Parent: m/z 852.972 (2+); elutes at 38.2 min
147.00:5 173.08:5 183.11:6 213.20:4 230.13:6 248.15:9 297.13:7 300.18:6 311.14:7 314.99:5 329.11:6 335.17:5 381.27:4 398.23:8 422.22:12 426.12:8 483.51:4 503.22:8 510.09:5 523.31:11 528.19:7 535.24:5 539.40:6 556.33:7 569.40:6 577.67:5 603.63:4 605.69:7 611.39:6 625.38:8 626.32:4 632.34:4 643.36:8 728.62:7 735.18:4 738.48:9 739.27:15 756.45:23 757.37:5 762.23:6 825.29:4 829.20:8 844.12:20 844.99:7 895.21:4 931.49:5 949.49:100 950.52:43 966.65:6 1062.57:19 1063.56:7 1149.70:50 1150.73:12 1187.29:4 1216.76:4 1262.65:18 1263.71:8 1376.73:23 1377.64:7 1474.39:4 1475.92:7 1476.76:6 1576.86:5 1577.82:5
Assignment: KTVNLSIPLSETSSTK
Estimated confidence: firm
Theoretical neutral mass: 1703.9305 Da
Bonds covered: 13 of 15
Species: Homo sapiens
Measured neutral mass: 1703.929 Da
Order not fixed by the main ion series: P8-L9, S10-E11
Fragment annotation: 147.00 y1, 213.20 b2-NH3, 248.15 y2, 311.14 b3-H2O, 329.11 b3, 335.17 y3, 422.22 y4, 426.12 b4-NH3, 523.31 y5, 539.40 b5-NH3, 556.33 b5, 625.38 b6-H2O, 643.36 b6, 738.48 b7-H2O, 739.27 y7, 756.45 b7, 757.37 b7 M+1, 844.12 precursor-H2O^2, 931.49 y9-H2O, 949.49 y9, 950.52 y9 M+1, 966.65 b9, 1062.57 y10, 1063.56 y10 M+1, 1149.70 y11, 1150.73 y11 M+1, 1262.65 y12, 1263.71 y12 M+1, 1376.73 y13, 1377.64 y13 M+1, 1475.92 y14, 1476.76 y14 M+1, 1576.86 y15, 1577.82 y15 M+1

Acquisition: Biological source: Homo sapiens. The sample: material: skeletal muscle biopsy; clinical group: healthy (no neuromuscular disorder); extract: whole tissue protein lysate, tryptic digest. Proteins were subjected to digestion with trypsin. Peptides were fragmented with HCD and the spectra were recorded on Orbitrap Fusion Lumos. Fragments were measured at unit resolution, so match them within 0.5 m/z.